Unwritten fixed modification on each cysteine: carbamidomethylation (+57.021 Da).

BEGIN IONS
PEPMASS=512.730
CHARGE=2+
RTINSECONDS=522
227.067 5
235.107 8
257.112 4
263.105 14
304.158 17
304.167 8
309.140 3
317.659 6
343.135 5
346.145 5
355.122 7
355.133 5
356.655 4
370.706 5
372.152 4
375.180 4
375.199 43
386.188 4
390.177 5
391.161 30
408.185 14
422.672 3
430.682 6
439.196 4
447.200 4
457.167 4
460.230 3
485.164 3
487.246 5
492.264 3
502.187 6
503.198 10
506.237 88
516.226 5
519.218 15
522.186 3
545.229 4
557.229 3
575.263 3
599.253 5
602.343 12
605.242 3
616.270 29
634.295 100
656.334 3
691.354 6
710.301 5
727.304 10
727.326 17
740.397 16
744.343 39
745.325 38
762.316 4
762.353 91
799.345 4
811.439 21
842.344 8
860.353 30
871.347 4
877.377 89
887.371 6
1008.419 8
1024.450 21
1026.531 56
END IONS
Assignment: FDQQMAER (prob. 0.99)
Mods: none; Formula: C42H65N13O15S; Monoisotopic mass: 1023.4444 Da; Intensity explained: 65%; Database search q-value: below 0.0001; From protein: 3-deoxy-D-manno-octulosonic acid transferase (Amuc_0474, B2UNU2); Protein positions: 215-222; Protein's organism: Akkermansia muciniphila; Observed mass: 1023.445 Da; Order not shown by the fragments: E7-R8
Peak identities: 235.107 -> a2, 263.105 -> b2, 304.158 -> y2, 309.140 -> y5-NH3 2+, 372.152 -> int(DQQ), 375.199 -> y3, 391.161 -> b3, 430.682 -> y7-NH3 2+, 439.196 -> y7 2+, 502.187 -> b4-NH3, 506.237 -> y4, 519.218 -> b4, 634.295 -> y5, 744.343 -> y6-H2O, 745.325 -> y6-NH3, 762.353 -> y6, 860.353 -> y7-NH3, 877.377 -> y7, 1024.450 -> p

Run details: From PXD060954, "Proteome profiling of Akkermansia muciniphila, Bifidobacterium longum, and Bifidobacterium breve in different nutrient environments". The sample comes from Akkermansia muciniphila ATCC BAA-835. The sample: strain: ATCC BAA-835; treatment: monoculture; medium: BHI base medium; material: cell pellet; time: 24 h. The protein sample was treated with trypsin for digestion. The instrument was timsTOF Pro.